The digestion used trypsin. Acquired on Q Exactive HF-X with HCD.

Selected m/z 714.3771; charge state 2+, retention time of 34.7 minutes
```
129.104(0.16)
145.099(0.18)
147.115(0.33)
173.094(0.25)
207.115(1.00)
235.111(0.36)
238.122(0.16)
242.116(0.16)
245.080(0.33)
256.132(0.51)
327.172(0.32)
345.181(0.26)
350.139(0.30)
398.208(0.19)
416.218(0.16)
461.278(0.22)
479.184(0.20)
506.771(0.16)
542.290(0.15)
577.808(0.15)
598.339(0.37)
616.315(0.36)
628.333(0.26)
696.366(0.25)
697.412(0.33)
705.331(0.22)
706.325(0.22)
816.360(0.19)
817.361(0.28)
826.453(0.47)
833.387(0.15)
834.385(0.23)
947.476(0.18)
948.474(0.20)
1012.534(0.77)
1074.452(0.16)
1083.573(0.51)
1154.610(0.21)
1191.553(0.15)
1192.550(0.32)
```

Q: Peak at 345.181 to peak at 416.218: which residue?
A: They sit 71.037 apart, and that matches alanine (A) (residue mass 71.037).

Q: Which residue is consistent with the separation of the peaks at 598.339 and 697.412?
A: They sit 99.073 apart, and that matches valine (V) (residue mass 99.068).

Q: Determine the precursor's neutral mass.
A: The value is 1426.740 Da, the product of (m/z − 1.00728) and 2.

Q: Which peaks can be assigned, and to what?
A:
1012.53	y9+
1083.57	y10+
256.13	b3-H2O+
826.45	y8+
598.34	y6+
697.41	y7+
147.12	y1+
327.17	b4-H2O+
345.18	b4+
628.33	y12++
173.09	b2+
461.28	y5+
1154.61	y11+
398.21	b5-H2O+
145.10	a2+
416.22	b5+
129.10	y1-H2O+
506.77	y9++
542.29	y10++
577.81	y11++

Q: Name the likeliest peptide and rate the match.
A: ATTAAWEVHSGAVK, probability 99%

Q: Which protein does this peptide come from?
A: DUF4097 family beta strand repeat protein (KII88_04085, A0AB35FYN7, Leuconostoc gelidum), residues 296 to 309; number of other genes with the same peptide: 2.